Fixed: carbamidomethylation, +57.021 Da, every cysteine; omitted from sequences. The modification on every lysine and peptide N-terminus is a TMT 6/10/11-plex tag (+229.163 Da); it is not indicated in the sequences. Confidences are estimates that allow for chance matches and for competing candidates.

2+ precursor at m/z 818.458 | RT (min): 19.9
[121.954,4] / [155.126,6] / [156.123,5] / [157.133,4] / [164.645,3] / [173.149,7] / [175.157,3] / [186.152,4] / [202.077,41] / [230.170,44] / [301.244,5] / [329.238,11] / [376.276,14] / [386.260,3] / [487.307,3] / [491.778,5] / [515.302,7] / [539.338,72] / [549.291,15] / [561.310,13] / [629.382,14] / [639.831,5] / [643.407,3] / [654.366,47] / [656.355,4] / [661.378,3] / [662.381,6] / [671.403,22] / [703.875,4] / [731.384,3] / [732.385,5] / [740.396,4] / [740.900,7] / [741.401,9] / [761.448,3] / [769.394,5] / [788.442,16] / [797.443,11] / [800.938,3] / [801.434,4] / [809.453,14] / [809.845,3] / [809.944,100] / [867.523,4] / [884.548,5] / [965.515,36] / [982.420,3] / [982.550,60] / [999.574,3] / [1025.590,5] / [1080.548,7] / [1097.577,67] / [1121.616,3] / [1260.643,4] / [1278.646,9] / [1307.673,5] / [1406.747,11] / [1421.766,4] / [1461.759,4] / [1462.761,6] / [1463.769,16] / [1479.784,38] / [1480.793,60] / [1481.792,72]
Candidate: VGERPVDDYK
ID confidence: firm, 99%
Modified residues: only the fixed ones; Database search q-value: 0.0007; Protein: TonB-dependent siderophore receptor (EU348_12360, A0A411DNI3); Termini: one end was not made by the enzyme
Peak annotations:
parent-NH3(2+)	809.944
y2	539.338
b8	1097.577
b7	982.550
y3	654.366
intact tag	230.170
y6	965.515
b4	671.403
b8(2+)	549.291
y1	376.276
parent-H2O(2+)	809.453
y7(2+)	561.310
b1	329.238
b8-NH3	1080.548
b3	515.302
a1	301.244
b7(2+)	491.778
y4	769.394
y9	1307.673
b9	1260.643
b6	867.523
a4	643.407
a3	487.307
y7	1121.616
b2	386.260

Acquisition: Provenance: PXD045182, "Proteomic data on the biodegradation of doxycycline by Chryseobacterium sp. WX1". The sample was sourced from Chryseobacterium sp. P567. The sample: strain: WX1; material: cells; time: 24 h; medium: doxycycline degradation medium. Proteins were subjected to digestion with trypsin. Setup: Orbitrap Exploris 480, HCD.